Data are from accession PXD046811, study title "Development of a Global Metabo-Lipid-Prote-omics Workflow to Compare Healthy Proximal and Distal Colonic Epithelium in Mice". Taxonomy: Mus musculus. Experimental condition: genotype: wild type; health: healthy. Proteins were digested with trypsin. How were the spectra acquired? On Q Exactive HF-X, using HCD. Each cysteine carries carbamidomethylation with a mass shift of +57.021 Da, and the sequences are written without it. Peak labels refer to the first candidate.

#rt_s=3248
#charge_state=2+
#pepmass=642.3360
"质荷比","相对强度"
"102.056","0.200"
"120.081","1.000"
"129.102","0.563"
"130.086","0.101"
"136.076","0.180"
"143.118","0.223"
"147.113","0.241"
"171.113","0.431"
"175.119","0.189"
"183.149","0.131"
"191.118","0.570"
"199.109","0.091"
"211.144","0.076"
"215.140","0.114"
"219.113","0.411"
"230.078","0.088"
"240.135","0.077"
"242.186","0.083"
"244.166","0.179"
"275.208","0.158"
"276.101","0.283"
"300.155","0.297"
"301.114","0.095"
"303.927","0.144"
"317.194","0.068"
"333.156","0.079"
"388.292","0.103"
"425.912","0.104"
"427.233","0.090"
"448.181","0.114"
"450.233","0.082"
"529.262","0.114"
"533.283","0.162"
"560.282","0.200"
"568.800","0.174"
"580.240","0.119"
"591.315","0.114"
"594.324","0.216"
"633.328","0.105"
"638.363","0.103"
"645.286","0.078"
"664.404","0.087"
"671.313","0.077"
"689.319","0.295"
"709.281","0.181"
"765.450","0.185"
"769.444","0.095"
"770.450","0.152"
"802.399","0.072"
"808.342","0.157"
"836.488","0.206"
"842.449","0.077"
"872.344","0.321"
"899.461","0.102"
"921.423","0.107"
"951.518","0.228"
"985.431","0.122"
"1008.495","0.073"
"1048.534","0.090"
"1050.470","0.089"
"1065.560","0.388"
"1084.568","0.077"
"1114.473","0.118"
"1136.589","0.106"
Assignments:
  120.081 imm. F
  129.102 y1-H2O
  147.113 y1
  951.518 y9
  136.076 imm. Y
  244.166 y2
  633.328 precursor-H2O++
  130.086 y1-NH3
  333.156 b3
Call: QGFAYSTATIPK
Match probability: 90%
Mods: none
Molecular formula: C59H90N14O18
Calculated monoisotopic mass: 1282.6558 Da
Mass error: +1.3 ppm
Cleavages seen: 3 of 11
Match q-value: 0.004
Protein: Etl4 protein (Etl4, B2RY09)
Protein positions: 544-555
Taxon: Mus musculus
Measured neutral mass: 1282.657 Da
Probably co-isolated: QKDIFAM[Oxidation]DDKSENEPIENEAAR (4+, m/z 642.30): y1 175.119, y3 317.194, y5 560.282, y6 689.319, y8 899.461